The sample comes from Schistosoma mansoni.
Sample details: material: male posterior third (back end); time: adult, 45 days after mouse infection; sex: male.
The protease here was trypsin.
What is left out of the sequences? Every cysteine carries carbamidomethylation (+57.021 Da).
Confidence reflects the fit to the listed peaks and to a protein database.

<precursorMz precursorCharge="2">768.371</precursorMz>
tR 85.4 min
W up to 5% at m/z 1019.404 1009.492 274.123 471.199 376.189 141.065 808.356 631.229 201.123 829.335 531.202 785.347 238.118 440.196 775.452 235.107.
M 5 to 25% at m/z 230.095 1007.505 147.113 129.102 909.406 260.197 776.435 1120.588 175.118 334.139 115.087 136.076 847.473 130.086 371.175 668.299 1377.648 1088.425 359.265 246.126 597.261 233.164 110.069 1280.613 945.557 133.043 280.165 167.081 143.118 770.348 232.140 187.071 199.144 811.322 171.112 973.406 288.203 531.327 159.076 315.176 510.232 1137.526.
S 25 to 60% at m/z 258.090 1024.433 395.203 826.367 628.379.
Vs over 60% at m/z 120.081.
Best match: GTPCLCAGCTVVLK
Chance of being right: 0.99
Formula: C63H110N18O20S3
Share of listed intensity explained: 24%
Precursor neutral mass: 1534.727 Da
Annotation: 147.113 y1; 260.197 y2; 359.265 y3; 776.435 y7; 847.473 y8; 1007.505 y9; 1120.588 y10; 1280.613 y11; 159.076 b2; 129.102 y1-H2O; 130.086 y1-NH3; 141.065 b2-H2O; 238.118 b3-H2O; 371.175 internal PCL; 531.202 internal PCLC; 133.043 imm C(cam)